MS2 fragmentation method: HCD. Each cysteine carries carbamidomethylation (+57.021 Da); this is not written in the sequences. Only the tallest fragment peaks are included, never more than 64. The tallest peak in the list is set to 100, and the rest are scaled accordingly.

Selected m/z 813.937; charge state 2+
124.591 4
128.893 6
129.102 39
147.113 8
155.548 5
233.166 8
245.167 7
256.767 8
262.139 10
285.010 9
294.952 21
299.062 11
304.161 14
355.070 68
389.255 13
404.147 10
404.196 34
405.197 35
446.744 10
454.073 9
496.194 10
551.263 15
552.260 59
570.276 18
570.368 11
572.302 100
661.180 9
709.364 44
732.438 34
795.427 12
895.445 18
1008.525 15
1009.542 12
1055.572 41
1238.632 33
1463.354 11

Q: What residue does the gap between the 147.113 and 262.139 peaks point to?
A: The residue matching the gap of 115.026 is aspartate (D), residue mass 115.027.

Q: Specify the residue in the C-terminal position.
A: Lysine (K)

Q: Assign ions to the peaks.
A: y1 +K = 147.113, y2 +D = 262.139, y5 +PNV = 572.302, y6 +H = 709.364, y7 +W = 895.445, y8 +I = 1008.525, y10 +TE = 1238.632, b3 +KFI = 389.255, b6 +TEI = 732.438, b8 +WH = 1055.572, y1-18 = 129.102

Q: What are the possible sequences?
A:
  KFITEIWHPNVDK	almost certain, 99%

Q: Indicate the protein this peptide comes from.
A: Ubiquitin-conjugating enzyme E2 G1 (UBE2G1, P62253), residues 73 to 85.

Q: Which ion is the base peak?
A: The peak at m/z 572.302 is y5: the last 5 residues (PNVDK), charge 1+.